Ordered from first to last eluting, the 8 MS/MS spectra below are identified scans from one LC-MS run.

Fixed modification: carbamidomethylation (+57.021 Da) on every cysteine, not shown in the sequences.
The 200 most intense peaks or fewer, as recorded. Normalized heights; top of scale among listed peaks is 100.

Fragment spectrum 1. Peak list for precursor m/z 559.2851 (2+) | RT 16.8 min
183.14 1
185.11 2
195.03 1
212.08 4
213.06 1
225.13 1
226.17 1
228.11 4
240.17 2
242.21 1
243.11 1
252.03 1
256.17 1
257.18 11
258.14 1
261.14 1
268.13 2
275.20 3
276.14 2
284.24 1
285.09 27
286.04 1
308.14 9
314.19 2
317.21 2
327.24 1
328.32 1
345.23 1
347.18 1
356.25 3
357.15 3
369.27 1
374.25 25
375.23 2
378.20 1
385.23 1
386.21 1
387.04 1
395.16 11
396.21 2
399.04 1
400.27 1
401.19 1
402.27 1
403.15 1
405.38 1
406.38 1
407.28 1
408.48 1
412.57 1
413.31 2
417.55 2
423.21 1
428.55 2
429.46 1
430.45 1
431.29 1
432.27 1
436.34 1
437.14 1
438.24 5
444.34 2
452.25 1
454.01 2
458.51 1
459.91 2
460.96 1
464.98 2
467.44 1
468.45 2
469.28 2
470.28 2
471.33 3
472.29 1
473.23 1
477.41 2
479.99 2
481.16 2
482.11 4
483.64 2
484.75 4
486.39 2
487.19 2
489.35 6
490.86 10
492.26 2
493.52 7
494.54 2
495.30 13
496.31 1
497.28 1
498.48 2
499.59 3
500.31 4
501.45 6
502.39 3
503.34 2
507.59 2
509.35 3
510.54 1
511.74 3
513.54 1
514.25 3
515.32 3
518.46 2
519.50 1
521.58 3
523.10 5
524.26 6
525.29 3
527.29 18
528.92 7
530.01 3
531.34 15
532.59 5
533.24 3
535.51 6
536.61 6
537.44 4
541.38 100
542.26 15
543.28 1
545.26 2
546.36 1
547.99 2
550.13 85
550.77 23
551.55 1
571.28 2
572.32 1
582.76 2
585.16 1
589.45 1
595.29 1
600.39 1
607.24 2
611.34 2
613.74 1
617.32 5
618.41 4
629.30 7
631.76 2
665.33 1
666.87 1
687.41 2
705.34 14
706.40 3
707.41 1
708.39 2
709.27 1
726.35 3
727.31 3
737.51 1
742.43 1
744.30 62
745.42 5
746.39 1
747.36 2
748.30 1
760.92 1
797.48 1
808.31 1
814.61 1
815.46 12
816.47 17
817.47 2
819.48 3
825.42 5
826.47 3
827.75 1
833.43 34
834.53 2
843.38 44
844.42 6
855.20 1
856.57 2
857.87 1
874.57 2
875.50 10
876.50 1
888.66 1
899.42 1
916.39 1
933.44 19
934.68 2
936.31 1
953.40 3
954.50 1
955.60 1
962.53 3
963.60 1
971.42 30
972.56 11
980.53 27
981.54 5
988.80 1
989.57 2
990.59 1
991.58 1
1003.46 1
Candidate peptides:
- HFQSEDVKK (prob. 99%)
PTMs: none | Formula: C49H76N14O16 | Theoretical neutral mass: 1116.5564 Da | Bonds covered: 8 of 8 | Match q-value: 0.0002
Explained peaks: y2 +KK (275.20); y3 +V (374.25); y4 +D (489.35); y6 +SE (705.34); y7 +Q (833.43); y8 +F (980.53); y8^2 (490.86); b2 +HF (285.09); b4 +QS (500.31); b5 +E (629.30); b6 +D (744.30); b7 +V (843.38); b8 +K (971.42); y3-H2O (356.25); y4-H2O (471.33); y7-NH3 (816.47); y8-H2O (962.53); b3-H2O (395.16); b5-H2O (611.34); b6-H2O (726.35); b6-NH3 (727.31); b7-H2O (825.42); b8-H2O (953.40); y2-H2O or a2 (257.18); parent-H2O^2 (550.13); y3 13C (375.23); b3-H2O 13C (396.21); y4-H2O 13C (472.29); y6 13C (706.40); b6 13C (745.42); y7-NH3 13C (817.47); b7-H2O 13C (826.47); y7 13C (834.53); b7 13C (844.42); b8-H2O 13C (954.50); y8-H2O 13C (963.60); b8 13C (972.56); y8 13C (981.54)

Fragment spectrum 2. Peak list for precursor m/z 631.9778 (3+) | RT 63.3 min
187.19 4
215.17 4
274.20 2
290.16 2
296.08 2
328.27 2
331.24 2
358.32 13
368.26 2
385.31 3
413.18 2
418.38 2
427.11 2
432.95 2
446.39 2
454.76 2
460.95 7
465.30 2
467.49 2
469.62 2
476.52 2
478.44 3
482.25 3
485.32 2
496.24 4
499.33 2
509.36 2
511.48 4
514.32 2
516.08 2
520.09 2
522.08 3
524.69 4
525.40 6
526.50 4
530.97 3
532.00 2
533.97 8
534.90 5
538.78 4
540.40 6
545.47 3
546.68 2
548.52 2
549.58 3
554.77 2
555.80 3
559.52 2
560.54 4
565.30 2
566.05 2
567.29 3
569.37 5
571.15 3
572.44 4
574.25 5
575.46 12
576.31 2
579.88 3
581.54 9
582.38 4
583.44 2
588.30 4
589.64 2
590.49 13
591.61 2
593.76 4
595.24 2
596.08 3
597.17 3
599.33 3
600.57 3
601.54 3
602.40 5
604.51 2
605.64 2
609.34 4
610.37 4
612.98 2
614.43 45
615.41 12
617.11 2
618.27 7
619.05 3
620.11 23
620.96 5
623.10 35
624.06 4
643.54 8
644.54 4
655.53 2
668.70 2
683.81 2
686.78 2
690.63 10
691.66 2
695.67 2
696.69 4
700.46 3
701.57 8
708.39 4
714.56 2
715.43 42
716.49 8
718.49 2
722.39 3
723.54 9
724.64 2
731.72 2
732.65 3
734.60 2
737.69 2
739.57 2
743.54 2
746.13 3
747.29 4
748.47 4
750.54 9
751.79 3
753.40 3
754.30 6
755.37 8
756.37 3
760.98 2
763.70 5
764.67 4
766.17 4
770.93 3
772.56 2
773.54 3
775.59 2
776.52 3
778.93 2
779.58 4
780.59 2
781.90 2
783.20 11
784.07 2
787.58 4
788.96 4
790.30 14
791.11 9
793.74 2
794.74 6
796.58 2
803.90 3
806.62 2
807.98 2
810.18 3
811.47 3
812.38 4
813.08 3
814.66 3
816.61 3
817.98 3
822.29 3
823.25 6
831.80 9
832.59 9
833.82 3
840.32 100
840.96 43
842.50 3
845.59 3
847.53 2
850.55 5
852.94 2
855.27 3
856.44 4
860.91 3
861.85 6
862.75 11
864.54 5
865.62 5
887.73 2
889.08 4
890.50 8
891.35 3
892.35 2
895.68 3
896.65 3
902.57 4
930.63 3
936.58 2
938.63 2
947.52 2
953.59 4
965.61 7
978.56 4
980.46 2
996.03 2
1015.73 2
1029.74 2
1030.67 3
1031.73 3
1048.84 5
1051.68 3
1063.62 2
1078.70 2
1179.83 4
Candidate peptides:
- TIDYSKTEIQPGDDVGR (prob. 99%)
PTMs: none | Formula: C80H128N22O31 | Theoretical neutral mass: 1892.9116 Da | Bonds covered: 6 of 16 | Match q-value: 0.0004
Explained peaks: y6 (618.27); y7 +P (715.43); y7^2 (358.32); y13^2 (701.57); y14^2 +Y (783.20); y15^2 +D (840.32); b6 (708.39); b10^2 (590.49); b10-H2O^2 (581.54); y7 13C (716.49)

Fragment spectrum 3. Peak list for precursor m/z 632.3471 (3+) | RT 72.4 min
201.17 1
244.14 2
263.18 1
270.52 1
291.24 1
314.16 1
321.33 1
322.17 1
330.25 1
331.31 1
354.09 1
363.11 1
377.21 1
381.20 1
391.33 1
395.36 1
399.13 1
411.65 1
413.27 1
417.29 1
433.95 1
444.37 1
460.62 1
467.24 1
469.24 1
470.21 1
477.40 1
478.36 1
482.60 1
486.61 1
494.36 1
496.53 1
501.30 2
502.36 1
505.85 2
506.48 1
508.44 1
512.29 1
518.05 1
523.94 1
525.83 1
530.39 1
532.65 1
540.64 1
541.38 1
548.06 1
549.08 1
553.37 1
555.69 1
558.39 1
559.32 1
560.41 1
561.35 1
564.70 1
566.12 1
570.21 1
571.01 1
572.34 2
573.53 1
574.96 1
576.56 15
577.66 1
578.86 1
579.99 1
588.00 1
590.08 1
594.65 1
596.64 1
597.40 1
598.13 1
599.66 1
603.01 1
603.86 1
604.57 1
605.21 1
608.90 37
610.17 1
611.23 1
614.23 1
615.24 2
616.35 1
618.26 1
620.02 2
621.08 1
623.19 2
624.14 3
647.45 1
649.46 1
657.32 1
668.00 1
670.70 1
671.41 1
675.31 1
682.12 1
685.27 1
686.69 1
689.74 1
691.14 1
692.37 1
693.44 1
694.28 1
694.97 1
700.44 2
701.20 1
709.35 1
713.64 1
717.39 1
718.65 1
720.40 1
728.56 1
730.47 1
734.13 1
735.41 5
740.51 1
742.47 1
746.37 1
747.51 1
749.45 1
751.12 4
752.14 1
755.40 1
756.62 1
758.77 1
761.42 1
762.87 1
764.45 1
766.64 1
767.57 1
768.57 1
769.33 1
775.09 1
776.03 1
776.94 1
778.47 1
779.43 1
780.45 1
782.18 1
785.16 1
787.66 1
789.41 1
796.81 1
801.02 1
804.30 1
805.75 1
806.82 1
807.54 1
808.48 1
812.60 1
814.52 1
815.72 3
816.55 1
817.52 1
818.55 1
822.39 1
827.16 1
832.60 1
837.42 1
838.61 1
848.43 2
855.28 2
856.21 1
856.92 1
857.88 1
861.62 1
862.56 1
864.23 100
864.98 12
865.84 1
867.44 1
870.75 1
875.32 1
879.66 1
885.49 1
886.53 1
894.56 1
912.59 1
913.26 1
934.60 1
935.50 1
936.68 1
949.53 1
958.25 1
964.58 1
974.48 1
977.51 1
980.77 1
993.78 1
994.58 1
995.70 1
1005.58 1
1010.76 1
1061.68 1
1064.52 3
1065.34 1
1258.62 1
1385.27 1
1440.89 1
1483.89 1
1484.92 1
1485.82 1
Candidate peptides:
- APPETFIEPNKINTVPK (prob. 90%)
PTMs: none | Formula: C87H139N21O26 | Theoretical neutral mass: 1894.0200 Da | Bonds covered: 5 of 16 | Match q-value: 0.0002
Explained peaks: y9^2 (505.85); y13^2 (751.12); y14^2 +E (815.72); y15^2 +P (864.23); y15^3 (576.56); y16^3 +P (608.90)

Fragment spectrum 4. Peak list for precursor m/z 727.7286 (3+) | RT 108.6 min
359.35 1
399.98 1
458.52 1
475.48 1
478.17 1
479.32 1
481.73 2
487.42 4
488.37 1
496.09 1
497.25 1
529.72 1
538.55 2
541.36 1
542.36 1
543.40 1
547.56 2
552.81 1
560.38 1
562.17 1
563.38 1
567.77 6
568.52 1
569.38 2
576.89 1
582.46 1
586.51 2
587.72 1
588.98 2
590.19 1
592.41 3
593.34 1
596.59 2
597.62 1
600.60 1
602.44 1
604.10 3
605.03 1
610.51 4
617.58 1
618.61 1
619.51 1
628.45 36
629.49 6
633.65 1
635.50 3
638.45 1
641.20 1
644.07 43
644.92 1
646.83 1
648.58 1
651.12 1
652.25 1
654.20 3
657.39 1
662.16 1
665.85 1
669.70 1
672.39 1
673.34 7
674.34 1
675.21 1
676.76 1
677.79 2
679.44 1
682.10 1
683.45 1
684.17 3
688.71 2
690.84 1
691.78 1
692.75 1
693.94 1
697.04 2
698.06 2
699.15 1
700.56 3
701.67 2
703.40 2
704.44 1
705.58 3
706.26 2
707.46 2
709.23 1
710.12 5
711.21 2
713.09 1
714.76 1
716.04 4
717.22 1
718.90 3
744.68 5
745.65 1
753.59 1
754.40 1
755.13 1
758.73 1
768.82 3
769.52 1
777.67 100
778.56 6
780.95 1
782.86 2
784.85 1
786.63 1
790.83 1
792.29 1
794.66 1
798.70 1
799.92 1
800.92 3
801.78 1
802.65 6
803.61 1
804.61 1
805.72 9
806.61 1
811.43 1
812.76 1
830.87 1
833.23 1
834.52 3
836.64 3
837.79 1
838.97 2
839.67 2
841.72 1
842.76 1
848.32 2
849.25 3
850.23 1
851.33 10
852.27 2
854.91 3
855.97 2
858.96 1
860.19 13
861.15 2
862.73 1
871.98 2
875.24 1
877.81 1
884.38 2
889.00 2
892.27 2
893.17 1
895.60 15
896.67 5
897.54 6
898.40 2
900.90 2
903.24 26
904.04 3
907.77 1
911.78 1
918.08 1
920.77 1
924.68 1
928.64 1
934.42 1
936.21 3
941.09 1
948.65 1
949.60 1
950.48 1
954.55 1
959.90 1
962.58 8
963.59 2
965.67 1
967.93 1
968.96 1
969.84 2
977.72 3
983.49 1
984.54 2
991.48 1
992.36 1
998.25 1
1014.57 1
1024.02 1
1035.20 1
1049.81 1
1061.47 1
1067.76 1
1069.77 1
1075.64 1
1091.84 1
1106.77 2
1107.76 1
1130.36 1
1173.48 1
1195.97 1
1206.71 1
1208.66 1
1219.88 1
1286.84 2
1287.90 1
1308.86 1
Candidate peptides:
- SKELGIPGIPNICESVQIAR (prob. 99%)
PTMs: only the fixed ones | Formula: C94H161N27O30S | Theoretical neutral mass: 2180.1623 Da | Bonds covered: 6 of 19 | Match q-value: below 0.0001
Explained peaks: y4 (487.42); y7 +ESV (802.65); y8 +C (962.58); y11 +PNI (1286.84); y11^2 (644.07); y12^2 +I (700.56); y14^2 +PG (777.67); b6 (628.45); b9 +PGI (895.60); b17-H2O^2 (903.24); y4 13C (488.37); b6 13C (629.49); y7 13C (803.61); b9 13C (896.67); y8 13C (963.59); y11 13C (1287.90)

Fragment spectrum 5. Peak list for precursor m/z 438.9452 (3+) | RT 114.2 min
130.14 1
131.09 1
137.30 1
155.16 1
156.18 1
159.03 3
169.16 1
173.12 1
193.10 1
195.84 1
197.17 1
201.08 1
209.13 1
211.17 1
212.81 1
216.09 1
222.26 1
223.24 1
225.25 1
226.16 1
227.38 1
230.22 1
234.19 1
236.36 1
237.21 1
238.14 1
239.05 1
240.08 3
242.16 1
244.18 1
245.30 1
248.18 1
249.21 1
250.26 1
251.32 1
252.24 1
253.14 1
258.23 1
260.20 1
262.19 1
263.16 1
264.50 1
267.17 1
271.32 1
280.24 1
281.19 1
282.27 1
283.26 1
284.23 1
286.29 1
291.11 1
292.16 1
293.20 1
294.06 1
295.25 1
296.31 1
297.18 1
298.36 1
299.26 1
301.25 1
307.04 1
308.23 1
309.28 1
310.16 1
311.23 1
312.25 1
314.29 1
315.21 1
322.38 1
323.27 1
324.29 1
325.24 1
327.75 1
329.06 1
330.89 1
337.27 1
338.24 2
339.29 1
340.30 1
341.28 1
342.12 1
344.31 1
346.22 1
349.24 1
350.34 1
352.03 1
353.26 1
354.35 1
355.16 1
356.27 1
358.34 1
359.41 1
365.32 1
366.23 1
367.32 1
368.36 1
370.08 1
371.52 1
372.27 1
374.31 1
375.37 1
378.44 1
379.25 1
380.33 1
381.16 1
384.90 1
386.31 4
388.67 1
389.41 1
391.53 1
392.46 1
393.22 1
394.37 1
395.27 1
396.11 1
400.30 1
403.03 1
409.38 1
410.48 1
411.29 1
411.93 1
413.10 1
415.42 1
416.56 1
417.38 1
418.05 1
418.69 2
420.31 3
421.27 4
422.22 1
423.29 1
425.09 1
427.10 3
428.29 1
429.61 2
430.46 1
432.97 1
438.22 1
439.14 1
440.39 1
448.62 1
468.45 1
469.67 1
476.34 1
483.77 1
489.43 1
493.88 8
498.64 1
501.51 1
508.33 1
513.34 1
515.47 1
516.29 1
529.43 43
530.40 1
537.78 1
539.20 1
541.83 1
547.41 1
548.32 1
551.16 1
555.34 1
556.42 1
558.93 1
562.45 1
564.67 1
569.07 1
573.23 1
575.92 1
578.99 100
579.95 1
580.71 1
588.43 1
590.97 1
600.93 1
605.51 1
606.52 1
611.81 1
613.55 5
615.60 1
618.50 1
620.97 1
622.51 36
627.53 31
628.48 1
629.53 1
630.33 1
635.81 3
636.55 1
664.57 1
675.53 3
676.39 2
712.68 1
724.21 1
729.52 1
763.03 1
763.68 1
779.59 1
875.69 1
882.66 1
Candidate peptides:
- ASVAMILQLLKK (prob. 99%)
PTMs: none | Formula: C60H111N15O15S | Theoretical neutral mass: 1313.8105 Da | Bonds covered: 4 of 11 | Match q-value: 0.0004
Explained peaks: y8^2 (493.88); y9^2 +A (529.43); y10^2 +V (578.99); y10^3 (386.31); y11^2 +S (622.51); b2 +AS (159.03); y11-H2O^2 (613.55); b3-H2O (240.08)

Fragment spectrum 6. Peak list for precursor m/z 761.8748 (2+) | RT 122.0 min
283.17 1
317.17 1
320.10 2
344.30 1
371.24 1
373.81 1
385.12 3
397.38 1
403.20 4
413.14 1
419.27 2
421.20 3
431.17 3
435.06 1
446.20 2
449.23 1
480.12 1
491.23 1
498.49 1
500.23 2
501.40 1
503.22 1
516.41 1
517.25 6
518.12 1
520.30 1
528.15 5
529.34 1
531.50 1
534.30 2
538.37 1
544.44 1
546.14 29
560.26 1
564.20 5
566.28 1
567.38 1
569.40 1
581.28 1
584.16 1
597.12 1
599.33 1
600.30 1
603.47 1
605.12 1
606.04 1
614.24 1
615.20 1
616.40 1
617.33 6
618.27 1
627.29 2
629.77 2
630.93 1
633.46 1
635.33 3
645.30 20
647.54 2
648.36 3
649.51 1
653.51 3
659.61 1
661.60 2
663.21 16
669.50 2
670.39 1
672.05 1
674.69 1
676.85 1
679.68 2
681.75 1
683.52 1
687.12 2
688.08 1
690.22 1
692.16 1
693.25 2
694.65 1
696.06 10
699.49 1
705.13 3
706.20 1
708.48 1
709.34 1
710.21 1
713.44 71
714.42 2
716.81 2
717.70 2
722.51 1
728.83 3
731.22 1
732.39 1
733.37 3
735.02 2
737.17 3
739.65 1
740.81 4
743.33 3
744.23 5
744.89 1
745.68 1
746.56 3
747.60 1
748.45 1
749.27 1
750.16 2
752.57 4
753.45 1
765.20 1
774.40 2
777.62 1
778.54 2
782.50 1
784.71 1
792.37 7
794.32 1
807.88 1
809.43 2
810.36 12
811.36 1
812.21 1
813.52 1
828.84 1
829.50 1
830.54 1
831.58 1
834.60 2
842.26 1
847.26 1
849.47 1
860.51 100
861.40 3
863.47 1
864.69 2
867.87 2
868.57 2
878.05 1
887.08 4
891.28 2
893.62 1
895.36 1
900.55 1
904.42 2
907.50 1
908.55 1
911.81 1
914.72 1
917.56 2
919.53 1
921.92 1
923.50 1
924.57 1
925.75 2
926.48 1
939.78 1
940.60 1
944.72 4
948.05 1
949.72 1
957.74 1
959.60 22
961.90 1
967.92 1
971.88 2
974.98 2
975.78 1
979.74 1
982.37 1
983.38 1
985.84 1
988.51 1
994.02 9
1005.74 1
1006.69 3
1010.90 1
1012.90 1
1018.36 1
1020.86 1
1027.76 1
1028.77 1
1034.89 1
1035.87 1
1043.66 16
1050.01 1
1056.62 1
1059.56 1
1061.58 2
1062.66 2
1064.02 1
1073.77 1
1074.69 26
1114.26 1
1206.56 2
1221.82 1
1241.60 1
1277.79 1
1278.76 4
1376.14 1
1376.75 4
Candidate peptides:
- EDGFDVFPVAEAVK (prob. 99%)
PTMs: none | Formula: C70H103N15O23 | Theoretical neutral mass: 1521.7351 Da | Bonds covered: 8 of 13 | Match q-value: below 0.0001
Explained peaks: y4 (446.20); y5 +A (517.25); y7 +PV (713.44); y8 +F (860.51); y9 +V (959.60); y10 +D (1074.69); y12 +GF (1278.76); b5 (564.20); b6 +V (663.21); b7 +F (810.36); b11 (1206.56); y5-NH3 (500.23); b4-H2O (431.17); b5-H2O (546.14); b6-H2O (645.30); b7-H2O (792.37); a4 (421.20); a6 (635.33); y5-NH3 13C (501.40); y5 13C (518.12); y7 13C (714.42); b7 13C (811.36); y8 13C (861.40)

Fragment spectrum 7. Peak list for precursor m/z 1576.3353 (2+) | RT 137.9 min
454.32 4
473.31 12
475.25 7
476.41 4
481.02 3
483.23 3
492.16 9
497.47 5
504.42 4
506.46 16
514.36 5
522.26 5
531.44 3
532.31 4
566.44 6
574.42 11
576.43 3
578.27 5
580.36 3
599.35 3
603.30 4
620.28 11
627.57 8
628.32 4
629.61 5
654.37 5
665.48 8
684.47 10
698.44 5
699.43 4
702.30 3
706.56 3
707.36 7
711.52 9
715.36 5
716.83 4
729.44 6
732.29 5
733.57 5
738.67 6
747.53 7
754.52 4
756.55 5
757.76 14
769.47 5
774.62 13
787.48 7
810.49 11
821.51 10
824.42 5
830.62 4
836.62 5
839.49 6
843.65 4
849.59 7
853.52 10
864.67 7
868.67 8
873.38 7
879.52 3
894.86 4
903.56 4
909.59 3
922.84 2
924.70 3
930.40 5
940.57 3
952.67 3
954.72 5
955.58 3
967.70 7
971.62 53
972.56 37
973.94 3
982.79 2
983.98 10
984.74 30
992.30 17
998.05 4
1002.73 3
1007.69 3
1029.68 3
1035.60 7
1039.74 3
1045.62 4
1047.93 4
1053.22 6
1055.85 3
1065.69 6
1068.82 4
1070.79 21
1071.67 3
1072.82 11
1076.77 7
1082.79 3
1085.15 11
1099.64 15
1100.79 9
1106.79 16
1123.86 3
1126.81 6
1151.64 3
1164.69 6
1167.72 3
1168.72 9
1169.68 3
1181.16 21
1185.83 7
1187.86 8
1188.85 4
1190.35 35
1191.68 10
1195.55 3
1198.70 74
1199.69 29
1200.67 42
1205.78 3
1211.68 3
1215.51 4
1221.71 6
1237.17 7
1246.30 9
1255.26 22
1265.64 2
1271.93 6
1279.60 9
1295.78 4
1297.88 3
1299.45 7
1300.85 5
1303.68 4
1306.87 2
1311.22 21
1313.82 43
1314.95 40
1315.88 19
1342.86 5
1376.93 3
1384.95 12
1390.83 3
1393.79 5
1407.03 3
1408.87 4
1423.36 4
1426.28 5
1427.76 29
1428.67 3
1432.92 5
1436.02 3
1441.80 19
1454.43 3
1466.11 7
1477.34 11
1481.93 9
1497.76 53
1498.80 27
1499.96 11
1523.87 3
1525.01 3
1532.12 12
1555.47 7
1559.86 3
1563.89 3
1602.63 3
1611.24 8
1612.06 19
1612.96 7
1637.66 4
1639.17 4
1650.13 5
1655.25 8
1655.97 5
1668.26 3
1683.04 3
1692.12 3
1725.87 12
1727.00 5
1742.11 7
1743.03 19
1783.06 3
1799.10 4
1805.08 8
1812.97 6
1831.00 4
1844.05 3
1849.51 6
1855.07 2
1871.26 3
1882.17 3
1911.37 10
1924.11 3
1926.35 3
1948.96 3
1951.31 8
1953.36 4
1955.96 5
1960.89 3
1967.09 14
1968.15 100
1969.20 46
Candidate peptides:
- TVALFIEPISNPQMIAIDVKPYYQLCK (prob. 90%)
PTMs: only the fixed ones | Formula: C146H231N33O40S2 | Theoretical neutral mass: 3150.6498 Da | Bonds covered: 10 of 26 | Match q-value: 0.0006
Explained peaks: y5 (711.52); y7 +PY (971.62); y8 +K (1099.64); y9 +V (1198.70); y10 +D (1313.82); y12 +AI (1497.76); y14 +MI (1742.11); y16 +PQ (1967.09); b7 (774.62); b9 +PI (984.74); b11 +SN (1185.83); y4-NH3 (531.44); y10-H2O (1295.78); y11-H2O (1408.87); b5-H2O (514.36); b6-H2O (627.57); b7-H2O (756.55); b8-H2O (853.52); b11-H2O (1167.72); b11-NH3 (1168.72); a5 (504.42); a8 (843.65); y7 13C (972.56); y8 13C (1100.79); b11-NH3 13C (1169.68); y9 13C (1199.69); y10 13C (1314.95); y12 13C (1498.80)

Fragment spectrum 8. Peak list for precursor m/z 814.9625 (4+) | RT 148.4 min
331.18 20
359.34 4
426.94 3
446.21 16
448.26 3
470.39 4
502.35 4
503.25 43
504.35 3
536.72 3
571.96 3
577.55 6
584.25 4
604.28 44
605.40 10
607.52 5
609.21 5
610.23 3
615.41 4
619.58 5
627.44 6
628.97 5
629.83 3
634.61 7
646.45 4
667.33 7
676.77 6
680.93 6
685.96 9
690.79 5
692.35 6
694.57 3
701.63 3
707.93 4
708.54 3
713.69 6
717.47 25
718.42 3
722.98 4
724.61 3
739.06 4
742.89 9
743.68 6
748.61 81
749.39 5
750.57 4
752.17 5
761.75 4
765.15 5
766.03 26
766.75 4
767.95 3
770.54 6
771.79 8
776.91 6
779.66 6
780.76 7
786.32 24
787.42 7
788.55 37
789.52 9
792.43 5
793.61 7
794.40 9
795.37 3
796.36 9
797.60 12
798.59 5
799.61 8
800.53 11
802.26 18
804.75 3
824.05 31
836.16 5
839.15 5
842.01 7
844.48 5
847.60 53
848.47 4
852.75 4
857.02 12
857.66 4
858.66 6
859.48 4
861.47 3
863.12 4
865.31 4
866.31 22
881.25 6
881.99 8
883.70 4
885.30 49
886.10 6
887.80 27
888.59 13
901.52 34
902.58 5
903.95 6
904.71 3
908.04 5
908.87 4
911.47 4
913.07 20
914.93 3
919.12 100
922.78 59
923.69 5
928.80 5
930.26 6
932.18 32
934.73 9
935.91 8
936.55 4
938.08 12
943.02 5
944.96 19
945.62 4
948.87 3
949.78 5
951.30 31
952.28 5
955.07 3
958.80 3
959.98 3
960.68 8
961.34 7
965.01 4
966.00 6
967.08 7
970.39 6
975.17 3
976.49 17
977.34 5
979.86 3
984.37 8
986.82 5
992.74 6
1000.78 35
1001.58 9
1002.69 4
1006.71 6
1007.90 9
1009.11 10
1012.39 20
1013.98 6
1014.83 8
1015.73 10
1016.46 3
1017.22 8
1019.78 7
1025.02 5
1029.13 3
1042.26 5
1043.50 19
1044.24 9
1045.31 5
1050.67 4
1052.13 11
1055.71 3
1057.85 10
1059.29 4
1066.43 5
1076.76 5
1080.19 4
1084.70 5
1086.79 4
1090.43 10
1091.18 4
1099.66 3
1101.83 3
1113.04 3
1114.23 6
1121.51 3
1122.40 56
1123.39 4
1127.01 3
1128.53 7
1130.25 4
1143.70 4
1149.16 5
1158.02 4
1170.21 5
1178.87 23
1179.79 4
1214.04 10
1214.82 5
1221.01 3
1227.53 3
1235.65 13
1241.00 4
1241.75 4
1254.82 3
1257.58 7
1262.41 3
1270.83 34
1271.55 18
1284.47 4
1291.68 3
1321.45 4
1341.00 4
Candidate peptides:
- DRNLIGLQSHLLGLSLIGVNEILAITGDPSK (prob. 99%)
PTMs: none | Formula: C144H246N40O45 | Theoretical neutral mass: 3255.8191 Da | Bonds covered: 14 of 30 | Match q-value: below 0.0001
Explained peaks: y3 +PSK (331.18); y4 +D (446.21); y5 +G (503.25); y6 +T (604.28); y7 +I (717.47); y8 +A (788.55); y9 +L (901.52); y11 +EI (1143.70); b14^2 (766.03); b16^2 +SL (866.31); b17^2 +I (922.78); b18^2 +G (951.30); b19^2 +V (1000.78); b20^2 +N (1057.85); b21^2 +E (1122.40); b21^3 (748.61); b22^2 +I (1178.87); b22^3 (786.32); b23^2 +L (1235.65); b23^3 (824.05); b24^2 +A (1270.83); b24^3 (847.60); b25^3 +I (885.30); b26^3 +T (919.12); b27^3 +G (938.08); b28^3 +D (976.49); b15-H2O^2 (800.53); b16-H2O^2 (857.02); y5 13C (504.35); y6 13C (605.40); y7 13C (718.42); y8 13C (789.52); y9 13C (902.58)

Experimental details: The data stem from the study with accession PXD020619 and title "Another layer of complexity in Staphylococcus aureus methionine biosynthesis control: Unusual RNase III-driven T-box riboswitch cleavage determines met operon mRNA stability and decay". Organism(s): Staphylococcus aureus subsp. aureus str. Newman. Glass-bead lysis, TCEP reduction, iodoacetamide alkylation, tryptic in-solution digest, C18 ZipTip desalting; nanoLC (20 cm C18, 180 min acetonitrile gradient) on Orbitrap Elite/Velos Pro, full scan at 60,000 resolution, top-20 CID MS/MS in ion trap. Proteins were subjected to digestion with trypsin. MS2 fragmentation method: CID. MS2 resolution: low (0.5 m/z tolerance).